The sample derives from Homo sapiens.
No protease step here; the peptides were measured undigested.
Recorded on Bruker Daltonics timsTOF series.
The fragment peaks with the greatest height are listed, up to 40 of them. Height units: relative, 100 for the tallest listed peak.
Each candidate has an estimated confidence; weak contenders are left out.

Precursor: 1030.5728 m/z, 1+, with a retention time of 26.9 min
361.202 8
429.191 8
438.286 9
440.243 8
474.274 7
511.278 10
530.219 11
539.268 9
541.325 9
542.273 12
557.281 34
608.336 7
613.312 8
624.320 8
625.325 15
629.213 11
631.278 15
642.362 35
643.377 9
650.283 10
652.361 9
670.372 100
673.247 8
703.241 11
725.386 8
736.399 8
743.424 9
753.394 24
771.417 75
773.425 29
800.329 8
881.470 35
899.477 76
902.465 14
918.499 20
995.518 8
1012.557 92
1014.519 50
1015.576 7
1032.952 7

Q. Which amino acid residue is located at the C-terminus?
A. Residue: leucine or isoleucine (L/I).

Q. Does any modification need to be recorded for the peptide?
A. No, there is none to report.

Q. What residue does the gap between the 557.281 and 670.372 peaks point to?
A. It works out to 113.091, which fits leucine or isoleucine (L/I) (residue mass 113.084).

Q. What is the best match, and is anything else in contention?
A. KEIGELTQL [99%]

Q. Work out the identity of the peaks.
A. 670.372 b6, 1012.557 precursor-H2O, 899.477 b8, 771.417 b7, 642.362 a6, 881.470 b8-H2O, 557.281 b5, 773.425 y7, 753.394 b7-H2O, 902.465 y8, 539.268 b5-H2O, 743.424 a7, 652.361 b6-H2O, 361.202 y3, 429.191 EIGE internal, 474.274 y4

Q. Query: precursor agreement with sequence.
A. A theoretical m/z of 1030.5779 puts the error at -5.0 ppm.

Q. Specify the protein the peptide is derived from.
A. Ras suppressor protein 1 (RSU1, Q15404), residues 174 to 182.

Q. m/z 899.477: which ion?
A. The m/z 899.477 peak is b8, meaning the first 8 residues (KEIGELTQ), charge 1+.

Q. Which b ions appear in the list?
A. b5, b6, b7 and b8.